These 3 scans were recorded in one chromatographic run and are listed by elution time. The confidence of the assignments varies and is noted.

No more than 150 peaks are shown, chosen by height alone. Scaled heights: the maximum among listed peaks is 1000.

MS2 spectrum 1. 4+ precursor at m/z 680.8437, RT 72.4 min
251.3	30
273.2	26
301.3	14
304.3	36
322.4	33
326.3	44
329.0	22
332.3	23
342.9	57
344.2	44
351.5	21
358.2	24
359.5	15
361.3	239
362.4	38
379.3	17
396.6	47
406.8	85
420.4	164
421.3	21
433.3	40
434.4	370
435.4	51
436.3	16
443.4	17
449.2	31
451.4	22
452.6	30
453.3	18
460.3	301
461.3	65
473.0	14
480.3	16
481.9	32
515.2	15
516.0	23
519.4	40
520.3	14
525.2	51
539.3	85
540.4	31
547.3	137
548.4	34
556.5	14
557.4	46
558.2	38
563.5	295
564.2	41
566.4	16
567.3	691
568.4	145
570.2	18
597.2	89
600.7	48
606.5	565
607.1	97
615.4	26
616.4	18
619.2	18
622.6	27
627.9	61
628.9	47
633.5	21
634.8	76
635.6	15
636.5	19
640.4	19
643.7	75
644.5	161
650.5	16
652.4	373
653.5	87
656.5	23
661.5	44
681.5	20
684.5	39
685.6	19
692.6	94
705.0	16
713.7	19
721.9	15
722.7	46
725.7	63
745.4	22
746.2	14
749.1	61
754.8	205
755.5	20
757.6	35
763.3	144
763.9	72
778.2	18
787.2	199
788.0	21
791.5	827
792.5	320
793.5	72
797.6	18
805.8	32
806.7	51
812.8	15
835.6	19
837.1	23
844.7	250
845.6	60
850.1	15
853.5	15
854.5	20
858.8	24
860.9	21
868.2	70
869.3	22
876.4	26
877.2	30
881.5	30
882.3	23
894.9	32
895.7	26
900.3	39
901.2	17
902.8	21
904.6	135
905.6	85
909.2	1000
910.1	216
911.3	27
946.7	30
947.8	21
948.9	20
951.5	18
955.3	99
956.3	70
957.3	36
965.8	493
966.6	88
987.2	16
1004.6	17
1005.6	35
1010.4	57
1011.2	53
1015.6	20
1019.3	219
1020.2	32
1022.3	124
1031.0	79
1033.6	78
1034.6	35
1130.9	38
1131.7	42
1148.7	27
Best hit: (itraq8)-EIHQFNRDVEDEILW(diox)VGER
Match probability: 0.90
Mods: an iTRAQ 8-plex tag on the N-terminus and dioxidation on W15
Formula: C112[13C]7H182N33[15N]O39
Assignments: 909.2 b12^2, 791.5 y6, 606.5 b12^3, 965.8 b13^2, 434.4 b1, 792.5 y6 13C, 460.3 y4, 563.5 b11^3, 844.7 b11^2, 361.3 y3, 1019.3 y16^2, 754.8 b15^3, 787.2 b10^2, 763.3 y18^3, 547.3 b2, 904.6 y7, 1022.3 b14^2, 955.3 y15^2, 406.8 b4^2, 905.6 y7 13C, 1033.6 y8, 461.3 y4 13C, 435.4 b1 13C, 684.5 b3, 362.4 y3 13C, 304.3 y2, 1034.6 y8 13C, 548.4 b2 13C, 881.5 y14^2, 1148.7 y9, 656.5 a3, 1015.6 y8-H2O, 685.6 b3 13C

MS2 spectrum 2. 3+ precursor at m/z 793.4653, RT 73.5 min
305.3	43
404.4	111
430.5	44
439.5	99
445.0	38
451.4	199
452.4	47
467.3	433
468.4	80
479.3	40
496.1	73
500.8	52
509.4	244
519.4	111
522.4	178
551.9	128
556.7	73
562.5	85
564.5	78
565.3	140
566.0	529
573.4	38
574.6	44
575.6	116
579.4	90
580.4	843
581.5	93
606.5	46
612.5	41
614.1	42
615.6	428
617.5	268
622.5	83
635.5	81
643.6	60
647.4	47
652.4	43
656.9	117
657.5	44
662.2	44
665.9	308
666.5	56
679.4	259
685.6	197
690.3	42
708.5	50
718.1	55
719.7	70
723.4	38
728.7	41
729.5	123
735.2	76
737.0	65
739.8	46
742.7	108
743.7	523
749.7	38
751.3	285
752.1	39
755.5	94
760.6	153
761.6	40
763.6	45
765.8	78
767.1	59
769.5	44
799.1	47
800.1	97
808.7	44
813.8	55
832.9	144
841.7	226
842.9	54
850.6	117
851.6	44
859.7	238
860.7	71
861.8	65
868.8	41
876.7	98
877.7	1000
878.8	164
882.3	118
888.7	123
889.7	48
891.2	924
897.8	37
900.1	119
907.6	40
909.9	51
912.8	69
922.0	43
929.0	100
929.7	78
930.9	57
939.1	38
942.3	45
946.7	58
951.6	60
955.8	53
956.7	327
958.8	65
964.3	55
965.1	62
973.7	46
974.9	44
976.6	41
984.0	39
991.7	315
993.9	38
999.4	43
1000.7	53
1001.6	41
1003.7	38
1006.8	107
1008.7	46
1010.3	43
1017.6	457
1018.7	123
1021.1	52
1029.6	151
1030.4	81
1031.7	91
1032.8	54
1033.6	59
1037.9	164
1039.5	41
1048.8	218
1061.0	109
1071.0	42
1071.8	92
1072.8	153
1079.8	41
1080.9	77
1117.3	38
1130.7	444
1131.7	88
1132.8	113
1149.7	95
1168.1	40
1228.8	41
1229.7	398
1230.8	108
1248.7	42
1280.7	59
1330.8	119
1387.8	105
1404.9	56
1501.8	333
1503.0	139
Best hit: no confident match

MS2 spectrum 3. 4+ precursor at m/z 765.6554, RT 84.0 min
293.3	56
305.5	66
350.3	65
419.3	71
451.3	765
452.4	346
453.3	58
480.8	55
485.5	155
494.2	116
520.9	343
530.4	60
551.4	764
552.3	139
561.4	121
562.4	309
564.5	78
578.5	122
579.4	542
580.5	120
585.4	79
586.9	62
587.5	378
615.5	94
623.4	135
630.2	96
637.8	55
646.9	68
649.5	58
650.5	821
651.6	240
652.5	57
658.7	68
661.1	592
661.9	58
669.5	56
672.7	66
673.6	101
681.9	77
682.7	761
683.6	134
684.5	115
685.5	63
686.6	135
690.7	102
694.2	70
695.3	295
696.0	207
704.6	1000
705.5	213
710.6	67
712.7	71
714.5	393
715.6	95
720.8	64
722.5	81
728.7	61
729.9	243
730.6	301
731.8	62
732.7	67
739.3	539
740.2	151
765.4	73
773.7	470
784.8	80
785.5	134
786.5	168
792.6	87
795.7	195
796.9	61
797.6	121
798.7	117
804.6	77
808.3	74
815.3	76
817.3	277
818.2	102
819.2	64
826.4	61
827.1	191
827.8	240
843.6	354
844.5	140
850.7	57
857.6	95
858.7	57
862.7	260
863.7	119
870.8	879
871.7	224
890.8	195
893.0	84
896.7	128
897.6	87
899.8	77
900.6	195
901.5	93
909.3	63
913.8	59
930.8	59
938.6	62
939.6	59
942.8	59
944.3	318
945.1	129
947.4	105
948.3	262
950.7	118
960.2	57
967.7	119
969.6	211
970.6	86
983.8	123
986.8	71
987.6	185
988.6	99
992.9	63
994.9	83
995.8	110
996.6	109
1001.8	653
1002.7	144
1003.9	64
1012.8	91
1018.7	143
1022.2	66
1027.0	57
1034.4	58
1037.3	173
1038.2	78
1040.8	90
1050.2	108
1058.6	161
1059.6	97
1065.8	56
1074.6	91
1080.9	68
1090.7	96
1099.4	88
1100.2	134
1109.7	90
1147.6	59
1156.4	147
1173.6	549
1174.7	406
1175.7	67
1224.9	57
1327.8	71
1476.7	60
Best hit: (itraq8)-FVYEGSADFSC(cam)LP(ox)TFGVIVAQK(itraq8)
Match probability: 0.70
Assignments: 870.8 y13^2, 650.5 y3, 451.3 y1, 551.4 b2, 1001.8 y15^2, 1173.6 b8, 579.4 y2, 1174.7 b8 13C, 714.5 b3, 587.5 b8^2, 843.6 b4, 944.3 y14^2, 562.4 y2-NH3, 862.7 y5, 651.6 y3 13C, 900.6 b5, 827.1 y12^2, 987.6 b6, 1037.3 y16^2, 1058.6 b7, 1156.4 b18^2, 1018.7 y7, 844.5 b4 13C, 552.3 b2 13C, 561.4 y2-H2O, 580.5 y2 13C, 863.7 y5 13C, 1050.2 b16^2, 690.7 y10^2, 988.6 b6 13C, 1059.6 b7 13C, 1090.7 b17-H2O^2, 715.6 b3 13C, 901.5 b5 13C

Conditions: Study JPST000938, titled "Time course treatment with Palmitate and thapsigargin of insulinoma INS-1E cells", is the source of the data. The biological source of the sample is Rattus rattus. Protease used: trypsin. MS2 spectra: CID, acquired on LTQ Orbitrap Velos. Fragment tolerance: 0.5 m/z.